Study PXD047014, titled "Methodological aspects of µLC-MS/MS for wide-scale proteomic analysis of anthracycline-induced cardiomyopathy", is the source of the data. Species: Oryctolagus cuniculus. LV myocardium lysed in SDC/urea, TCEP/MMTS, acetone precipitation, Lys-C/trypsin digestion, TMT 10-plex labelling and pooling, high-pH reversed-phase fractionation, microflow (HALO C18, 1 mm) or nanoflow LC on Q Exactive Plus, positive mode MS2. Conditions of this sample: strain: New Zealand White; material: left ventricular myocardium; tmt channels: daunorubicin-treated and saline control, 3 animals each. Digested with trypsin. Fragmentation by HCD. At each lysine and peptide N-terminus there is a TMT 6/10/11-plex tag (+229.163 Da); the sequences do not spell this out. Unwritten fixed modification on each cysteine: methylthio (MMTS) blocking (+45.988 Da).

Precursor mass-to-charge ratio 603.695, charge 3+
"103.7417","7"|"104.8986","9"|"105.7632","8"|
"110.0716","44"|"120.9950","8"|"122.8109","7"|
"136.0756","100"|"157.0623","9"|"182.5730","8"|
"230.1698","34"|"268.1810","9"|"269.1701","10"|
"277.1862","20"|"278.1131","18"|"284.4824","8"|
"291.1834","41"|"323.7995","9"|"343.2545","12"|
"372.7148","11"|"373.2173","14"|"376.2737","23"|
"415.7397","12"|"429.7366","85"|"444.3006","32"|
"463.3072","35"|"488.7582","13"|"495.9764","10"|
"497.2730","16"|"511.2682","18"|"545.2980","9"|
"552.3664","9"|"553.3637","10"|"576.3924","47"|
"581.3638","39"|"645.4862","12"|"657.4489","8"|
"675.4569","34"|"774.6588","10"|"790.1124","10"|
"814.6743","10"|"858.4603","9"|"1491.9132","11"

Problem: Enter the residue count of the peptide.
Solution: Residues: 11.

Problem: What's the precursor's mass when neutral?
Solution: With 1.00728 as the proton mass, (m/z − 1.00728) × 3 = 1808.063 Da.

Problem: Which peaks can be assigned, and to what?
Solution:
* 376.27 = y1
* 463.31 = y2
* 576.39 = y3
* 675.46 = y4
* 343.25 = b1
* 444.30 = b2
* 581.36 = b3
* 291.18 = b3^2
* 372.71 = b4^2
* 858.46 = b5
* 429.74 = b5^2
* 511.27 = b6^2
* 657.45 = y4-H2O
* 553.36 = a3
* 278.11 = internal YN
* 110.07 = H immonium
* 136.08 = Y immonium
* 230.17 = whole tag

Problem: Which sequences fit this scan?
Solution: ITHYNYLVLSK
Posterior probability: 0.99

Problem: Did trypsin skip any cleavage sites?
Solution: None.

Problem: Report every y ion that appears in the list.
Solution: y1, y2, y3 and y4.

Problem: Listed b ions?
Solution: b1, b2, b3, b4, b5 and b6.